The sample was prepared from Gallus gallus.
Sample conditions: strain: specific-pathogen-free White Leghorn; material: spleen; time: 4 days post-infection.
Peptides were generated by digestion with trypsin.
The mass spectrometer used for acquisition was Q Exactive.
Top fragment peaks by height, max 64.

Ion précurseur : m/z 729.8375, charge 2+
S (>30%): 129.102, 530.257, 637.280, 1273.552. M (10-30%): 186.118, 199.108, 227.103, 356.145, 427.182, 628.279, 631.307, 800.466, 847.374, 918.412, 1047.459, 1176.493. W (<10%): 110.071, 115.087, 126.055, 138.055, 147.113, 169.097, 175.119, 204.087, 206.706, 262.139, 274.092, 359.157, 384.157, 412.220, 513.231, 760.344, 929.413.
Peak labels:
  129.102 y1-H2O
  147.113 y1
  169.097 b2-NH3
  199.108 TP internal
  227.103 PE internal
  262.139 y2
  356.145 PEE internal
  359.157 y3-NH3
  412.220 b4
  427.182 PEEA internal
  513.231 y5-NH3
  530.257 y5
  628.279 y12-H2O²⁺
  631.307 y6
  637.280 y12²⁺
  760.344 y7
  847.374 y8
  918.412 y9
  929.413 b9
  1047.459 y10
  1176.493 y11
  1273.552 y12
Peptide call: GKPEEASETPGNDK - almost certain, 99%
Error: -2.0 ppm
Share of listed intensity explained: 87%
Backbone bonds with an ion: 10 of 13
Protein match: Erythrocyte membrane protein band 4.1 like 2 (EPB41L2, A0A8V0XPT4)
Residues: 25-38
Measured neutral mass: 1457.660 Da
Stretches of unproven order: G1-K2, P10-N12